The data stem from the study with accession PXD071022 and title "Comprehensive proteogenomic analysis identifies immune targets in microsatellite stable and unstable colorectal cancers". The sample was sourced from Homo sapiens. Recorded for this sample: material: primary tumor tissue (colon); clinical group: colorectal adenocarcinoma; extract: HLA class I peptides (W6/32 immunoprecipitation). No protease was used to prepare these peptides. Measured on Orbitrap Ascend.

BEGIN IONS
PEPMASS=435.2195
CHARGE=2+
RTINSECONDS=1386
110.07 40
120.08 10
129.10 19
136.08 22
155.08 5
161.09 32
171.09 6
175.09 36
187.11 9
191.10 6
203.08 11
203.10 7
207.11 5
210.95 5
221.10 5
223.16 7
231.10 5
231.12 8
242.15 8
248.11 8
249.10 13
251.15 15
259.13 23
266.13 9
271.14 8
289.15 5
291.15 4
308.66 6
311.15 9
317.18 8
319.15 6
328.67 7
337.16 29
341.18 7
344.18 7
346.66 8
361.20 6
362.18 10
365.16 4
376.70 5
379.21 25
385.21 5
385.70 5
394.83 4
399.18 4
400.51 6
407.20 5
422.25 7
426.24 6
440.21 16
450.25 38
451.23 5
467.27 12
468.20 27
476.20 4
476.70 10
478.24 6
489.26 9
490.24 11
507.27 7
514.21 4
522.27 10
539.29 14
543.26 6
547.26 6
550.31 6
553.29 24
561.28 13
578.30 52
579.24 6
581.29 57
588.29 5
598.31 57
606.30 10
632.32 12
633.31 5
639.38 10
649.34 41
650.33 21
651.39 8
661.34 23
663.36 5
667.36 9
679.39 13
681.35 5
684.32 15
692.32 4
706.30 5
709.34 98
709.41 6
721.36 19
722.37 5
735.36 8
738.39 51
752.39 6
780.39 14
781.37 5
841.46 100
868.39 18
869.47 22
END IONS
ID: MAQHLQAA (0.99)
Elemental formula: C36H60N12O11S
Precursor error: +2.2 ppm
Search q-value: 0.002
Precursor neutral mass: 868.424 Da
Order taken from the database: none
What each peak is:
b(6)	709.34
b(5)	581.29
y(7)	738.39
Imm-H	110.07
int(AQHL)	450.25
a(2)	175.09
y(2)	161.09
int(AQH)	337.16
b(4)	468.20
int(QHL)	379.21
a(5)	553.29
y(7)-NH3	721.36
a(4)	440.21
b(7)	780.39
y(5)	539.29
b(2)	203.08
y(5)-NH3	522.27
y(6)	667.36
y(3)-H2O	271.14
b(6)-NH3²⁺	346.66
int(QHLQ)	507.27
a(7)	752.39
y(3)	289.15
y(4)-NH3	385.21
a(6)	681.35
b(6)-NH3	692.32
b(5)²⁺	291.15